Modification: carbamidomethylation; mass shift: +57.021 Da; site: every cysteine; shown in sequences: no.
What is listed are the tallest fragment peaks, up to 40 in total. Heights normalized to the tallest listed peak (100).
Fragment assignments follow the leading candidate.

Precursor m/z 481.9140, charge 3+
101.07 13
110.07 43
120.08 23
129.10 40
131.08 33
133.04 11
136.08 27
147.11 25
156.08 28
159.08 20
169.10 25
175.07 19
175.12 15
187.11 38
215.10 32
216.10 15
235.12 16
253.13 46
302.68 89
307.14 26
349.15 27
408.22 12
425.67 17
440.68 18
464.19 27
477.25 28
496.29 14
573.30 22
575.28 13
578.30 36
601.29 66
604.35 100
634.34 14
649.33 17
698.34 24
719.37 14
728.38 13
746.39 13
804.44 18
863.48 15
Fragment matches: 147.11 (y1 +K), 307.14 (y2 +C), 477.25 (y4 +GL), 578.30 (y5 +T), 649.33 (y6 +A), 746.39 (y7 +P), 601.29 (b5), 698.34 (b6 +P), 129.10 (y1-H2O), 728.38 (y7-H2O), 175.07 (a2), 573.30 (a5), 496.29 (int LREP), 133.04 (Imm-C(cam))
Shortlist: {"DSLREPPATGLCK": 0.99}
Modified residues: only the fixed ones | Calculated mass: 1442.7188 Da | Precursor mass error: +1.0 ppm | Intensity explained: 32% | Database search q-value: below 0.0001 | Protein: IQ motif and SEC7 domain-containing protein 2 (IQSEC2, Q5JU85) | Species: Homo sapiens | Observed mass: 1442.720 Da

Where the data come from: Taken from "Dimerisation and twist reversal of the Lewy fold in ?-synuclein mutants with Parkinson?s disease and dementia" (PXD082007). The sample was obtained from Homo sapiens. Peptides were produced with trypsin as the protease. Spectra were acquired by HCD fragmentation.